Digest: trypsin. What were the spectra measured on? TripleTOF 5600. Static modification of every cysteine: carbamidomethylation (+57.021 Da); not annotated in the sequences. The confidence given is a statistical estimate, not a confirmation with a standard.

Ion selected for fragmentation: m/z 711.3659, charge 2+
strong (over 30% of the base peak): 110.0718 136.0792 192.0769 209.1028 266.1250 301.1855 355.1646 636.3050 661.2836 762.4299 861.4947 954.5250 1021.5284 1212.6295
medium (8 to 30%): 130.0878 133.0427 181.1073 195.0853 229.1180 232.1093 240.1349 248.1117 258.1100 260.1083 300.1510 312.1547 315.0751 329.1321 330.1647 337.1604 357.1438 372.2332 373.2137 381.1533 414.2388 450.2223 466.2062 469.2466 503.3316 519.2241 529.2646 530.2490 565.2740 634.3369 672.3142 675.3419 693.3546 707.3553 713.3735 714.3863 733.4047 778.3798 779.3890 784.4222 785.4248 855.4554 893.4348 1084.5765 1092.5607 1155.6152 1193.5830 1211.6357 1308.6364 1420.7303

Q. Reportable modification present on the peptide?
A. No.

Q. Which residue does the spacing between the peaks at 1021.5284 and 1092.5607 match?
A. A gap of 71.0323 fits alanine (A), residue mass 71.0371.

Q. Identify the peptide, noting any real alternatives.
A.
#1 IDTACVCVLSRK (confident)

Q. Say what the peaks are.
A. 503.33 y4, 762.43 y6, 861.49 y7, 1021.53 y8, 1092.56 y9, 1308.64 y11, 229.12 b2, 330.16 b3, 130.09 y1-NH3, 372.23 y3-H2O, 373.21 y3-NH3, 312.15 b3-H2O, 133.04 imm. C(cam)

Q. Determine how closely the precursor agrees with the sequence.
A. The error is +0.4 ppm, given a calculated m/z of 711.3656.

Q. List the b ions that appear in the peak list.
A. b2 and b3.